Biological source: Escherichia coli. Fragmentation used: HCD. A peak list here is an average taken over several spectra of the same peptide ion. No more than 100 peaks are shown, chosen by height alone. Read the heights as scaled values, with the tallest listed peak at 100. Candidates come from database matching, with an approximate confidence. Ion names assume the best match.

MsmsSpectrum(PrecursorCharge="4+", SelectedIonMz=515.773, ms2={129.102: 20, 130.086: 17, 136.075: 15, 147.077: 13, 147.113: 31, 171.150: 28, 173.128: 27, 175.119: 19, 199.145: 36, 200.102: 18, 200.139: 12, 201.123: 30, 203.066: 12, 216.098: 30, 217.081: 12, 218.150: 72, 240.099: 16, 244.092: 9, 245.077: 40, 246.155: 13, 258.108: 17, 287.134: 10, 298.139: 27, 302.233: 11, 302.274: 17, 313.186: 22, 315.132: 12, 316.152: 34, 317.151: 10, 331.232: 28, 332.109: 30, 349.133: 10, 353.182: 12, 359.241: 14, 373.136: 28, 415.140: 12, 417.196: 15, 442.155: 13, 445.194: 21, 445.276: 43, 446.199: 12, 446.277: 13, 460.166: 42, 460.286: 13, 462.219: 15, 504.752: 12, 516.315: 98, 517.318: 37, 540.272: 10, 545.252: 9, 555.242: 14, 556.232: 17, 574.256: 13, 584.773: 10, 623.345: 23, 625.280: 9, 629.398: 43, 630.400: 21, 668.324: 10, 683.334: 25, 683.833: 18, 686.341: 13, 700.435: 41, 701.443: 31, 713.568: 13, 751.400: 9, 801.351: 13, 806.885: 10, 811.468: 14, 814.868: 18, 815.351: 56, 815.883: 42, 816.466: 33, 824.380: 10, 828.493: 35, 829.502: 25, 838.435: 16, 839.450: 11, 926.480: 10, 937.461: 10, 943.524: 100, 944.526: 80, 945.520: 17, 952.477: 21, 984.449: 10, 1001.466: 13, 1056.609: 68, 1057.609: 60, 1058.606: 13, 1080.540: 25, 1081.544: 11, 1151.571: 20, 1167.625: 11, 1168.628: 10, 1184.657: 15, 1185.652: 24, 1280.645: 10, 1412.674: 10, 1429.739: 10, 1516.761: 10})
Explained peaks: 147.11 = y1; 218.15 = y2; 331.23 = y3; 445.28 = y4; 629.40 = y6; 700.44 = y7; 828.49 = y8; 943.52 = y9; 1056.61 = y10; 1184.66 = y11; 129.10 = y1-18; 130.09 = y1-17; 200.14 = y2-18; 201.12 = y2-17; 811.47 = y8-17; 1167.63 = y11-17; 298.14 = internal-ISD-18; 313.19 = internal-QAI; 315.13 = internal-DQA; 316.15 = internal-ISD; 332.11 = internal-SDE; 373.14 = internal-DEQ; 445.19 = internal-ISDE; 460.17 = internal-SDEQ; 317.15 = internal-ISD M+1; 446.20 = internal-ISDE M+1; 446.28 = y4 M+1; 630.40 = y6 M+1; 701.44 = y7 M+1; 829.50 = y8 M+1; 944.53 = y9 M+1; 945.52 = y9 M+2; 1057.61 = y10 M+1; 1058.61 = y10 M+2; 1168.63 = y11-17 M+1
Best candidate: M(+15.99)GVKISDEQLDQAIANIAK
Confidence in the match: secure
Formula: C87H150N24O31S; Cleavages seen: 10 of 18